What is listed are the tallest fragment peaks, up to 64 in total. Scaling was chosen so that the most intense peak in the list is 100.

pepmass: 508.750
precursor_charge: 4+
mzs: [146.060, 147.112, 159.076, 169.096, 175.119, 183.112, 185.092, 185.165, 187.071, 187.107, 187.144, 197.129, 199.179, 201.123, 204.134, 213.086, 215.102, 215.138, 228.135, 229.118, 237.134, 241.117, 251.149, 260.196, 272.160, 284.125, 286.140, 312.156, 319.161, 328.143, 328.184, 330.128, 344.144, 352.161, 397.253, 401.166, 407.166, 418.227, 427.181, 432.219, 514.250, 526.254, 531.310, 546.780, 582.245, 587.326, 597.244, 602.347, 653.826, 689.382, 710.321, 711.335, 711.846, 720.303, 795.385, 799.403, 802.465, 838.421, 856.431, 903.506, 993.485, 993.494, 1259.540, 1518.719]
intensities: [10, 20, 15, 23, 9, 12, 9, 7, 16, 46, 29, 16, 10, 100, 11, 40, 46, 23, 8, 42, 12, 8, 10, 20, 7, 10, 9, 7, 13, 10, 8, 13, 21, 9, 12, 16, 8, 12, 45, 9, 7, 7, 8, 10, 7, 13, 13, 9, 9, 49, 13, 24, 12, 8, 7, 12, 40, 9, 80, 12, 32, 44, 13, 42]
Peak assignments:
ion	m/z
y1	147.112
y2	260.196
y3	397.253
y4	587.326
y6	799.403
y7	856.431
y8	993.494
y9^2	546.780
y11^2	653.826
y12^2	711.335
y13	1518.719
y14^2	795.385
b2	215.102
b3	328.184
b5	514.250
y7-18	838.421
a2	187.107
internal DAP	284.125
internal PDV	312.156
internal DVD	330.128
internal DID	344.144
internal DVH	352.161
internal HGPD	407.166
internal PDVD	427.181
Suggested sequence: VDIDAPDVDVHGPDW[+3.9949]HLK [0.90]
Modified residues: oxidation to kynurenine on W15 | Formula: C90H134N24O30 | Theoretical neutral mass: 2030.9698 Da | Explained intensity: 42% | Bond coverage: 14 of 17 | Order taken from the database: V1-D2, V8-D9, P13-D14

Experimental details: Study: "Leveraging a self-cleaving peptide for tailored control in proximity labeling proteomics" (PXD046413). Sample origin: Homo sapiens. The sample: material: cells; extract: streptavidin pull-down of biotinylated proteins. Digestion: trypsin. Mass spectrometer used: Q Exactive HF. These are deconvoluted peaks, so an ion of higher charge, the precursor included, can appear at its 1+ m/z.